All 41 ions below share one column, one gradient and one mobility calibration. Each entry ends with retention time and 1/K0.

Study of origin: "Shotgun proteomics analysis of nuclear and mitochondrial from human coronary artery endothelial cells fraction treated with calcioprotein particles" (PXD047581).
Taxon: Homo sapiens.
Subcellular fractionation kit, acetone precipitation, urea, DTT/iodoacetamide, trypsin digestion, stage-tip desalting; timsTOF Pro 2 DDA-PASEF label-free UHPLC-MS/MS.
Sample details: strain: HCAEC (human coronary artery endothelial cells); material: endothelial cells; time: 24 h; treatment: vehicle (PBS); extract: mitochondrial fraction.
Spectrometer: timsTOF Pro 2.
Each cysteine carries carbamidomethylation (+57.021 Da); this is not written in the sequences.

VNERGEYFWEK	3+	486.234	20.2	0.757
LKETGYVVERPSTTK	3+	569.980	11.5	0.846
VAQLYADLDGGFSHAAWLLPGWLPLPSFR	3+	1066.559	54.0	1.086
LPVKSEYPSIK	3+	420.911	17.3	0.767
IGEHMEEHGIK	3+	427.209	9.0	0.730
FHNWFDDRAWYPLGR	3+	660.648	41.5	0.906
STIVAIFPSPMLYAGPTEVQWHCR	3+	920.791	49.7	0.988
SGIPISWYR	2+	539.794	33.4	0.859
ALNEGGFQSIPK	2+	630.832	22.8	0.915
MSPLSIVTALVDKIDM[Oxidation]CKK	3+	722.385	51.9	0.966
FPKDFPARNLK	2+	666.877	24.1	0.968
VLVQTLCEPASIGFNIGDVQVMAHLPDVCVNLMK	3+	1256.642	52.2	1.222
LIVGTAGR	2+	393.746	12.9	0.759
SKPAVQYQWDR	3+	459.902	14.3	0.746
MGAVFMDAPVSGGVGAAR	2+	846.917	35.1	1.064
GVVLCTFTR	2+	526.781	25.2	0.858
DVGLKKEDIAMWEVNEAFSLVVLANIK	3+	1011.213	53.1	1.044
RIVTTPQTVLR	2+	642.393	17.6	0.973
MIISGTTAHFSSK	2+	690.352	18.2	1.024
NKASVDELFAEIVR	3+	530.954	42.2	0.832
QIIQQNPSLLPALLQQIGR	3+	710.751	51.1	0.989
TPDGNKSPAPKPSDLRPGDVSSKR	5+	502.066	11.2	0.828
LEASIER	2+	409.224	11.5	0.757
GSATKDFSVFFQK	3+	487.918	30.1	0.772
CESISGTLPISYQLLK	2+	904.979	44.4	1.109
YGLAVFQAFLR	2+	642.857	50.7	0.937
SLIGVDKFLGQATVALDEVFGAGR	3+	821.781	53.6	0.961
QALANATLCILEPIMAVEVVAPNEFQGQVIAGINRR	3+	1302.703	53.1	1.194
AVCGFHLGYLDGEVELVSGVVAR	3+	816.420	49.2	0.966
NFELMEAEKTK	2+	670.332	19.0	0.986
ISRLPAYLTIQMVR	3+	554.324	38.4	0.824
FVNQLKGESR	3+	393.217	9.6	0.717
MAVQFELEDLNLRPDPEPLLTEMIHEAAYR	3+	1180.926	51.9	1.213
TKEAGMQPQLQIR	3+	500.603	17.1	0.808
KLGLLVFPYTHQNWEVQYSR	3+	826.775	41.1	0.954
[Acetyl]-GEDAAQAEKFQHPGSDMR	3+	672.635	17.4	0.909
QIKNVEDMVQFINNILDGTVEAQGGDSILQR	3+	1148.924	54.3	1.079
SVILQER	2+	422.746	14.1	0.787
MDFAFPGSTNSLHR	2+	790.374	30.6	1.108
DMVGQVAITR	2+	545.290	23.2	0.853
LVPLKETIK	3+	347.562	16.7	0.725